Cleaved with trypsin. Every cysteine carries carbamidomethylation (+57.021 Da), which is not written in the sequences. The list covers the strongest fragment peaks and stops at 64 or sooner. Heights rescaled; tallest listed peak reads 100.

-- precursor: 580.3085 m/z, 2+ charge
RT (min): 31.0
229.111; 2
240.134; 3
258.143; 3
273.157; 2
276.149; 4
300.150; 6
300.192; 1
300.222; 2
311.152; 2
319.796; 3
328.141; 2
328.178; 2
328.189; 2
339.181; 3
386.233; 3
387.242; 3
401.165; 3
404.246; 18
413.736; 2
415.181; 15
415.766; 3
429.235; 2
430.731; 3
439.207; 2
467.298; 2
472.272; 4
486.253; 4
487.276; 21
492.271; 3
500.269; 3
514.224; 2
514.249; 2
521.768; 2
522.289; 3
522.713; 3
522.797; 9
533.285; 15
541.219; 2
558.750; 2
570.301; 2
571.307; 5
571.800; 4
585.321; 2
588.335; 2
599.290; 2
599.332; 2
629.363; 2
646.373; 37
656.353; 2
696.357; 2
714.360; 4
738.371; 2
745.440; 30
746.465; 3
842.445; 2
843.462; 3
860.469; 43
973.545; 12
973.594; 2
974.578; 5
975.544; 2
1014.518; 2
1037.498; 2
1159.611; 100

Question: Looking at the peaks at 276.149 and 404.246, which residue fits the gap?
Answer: A gap of 128.097 fits lysine (K), residue mass 128.095.

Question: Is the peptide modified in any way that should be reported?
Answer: No modification to report.

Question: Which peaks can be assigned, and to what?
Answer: y2 +EK (276.149), y3 +K (404.246), y4 +E (533.285), y5 +L (646.373), y6 +V (745.440), y7 +D (860.469), y7^2+ (430.731), y8 +L (973.545), y8^2+ (487.276), y9^2+ +A (522.797), b3 +DAL (300.150), b4 +D (415.181), b5 +V (514.249), y2-H2O (258.143), y3-H2O (386.233), y7-H2O (842.445), b7-H2O (738.371), a5 (486.253), parent-H2O^2+ (571.307), parent-NH3^2+ (571.800), parent (1159.611), internal-LEKE (500.269)

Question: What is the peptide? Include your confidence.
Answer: {"DALDVLEKEK": 0.99}

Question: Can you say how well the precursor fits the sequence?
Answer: Theoretical m/z = 580.3139, thus error = -9.3 ppm.

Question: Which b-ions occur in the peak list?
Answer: b3, b4 and b5.

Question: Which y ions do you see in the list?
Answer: y2, y3, y4, y5, y6, y7, y8 and y9.

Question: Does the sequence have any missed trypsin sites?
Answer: Count: 1. Location: after K8.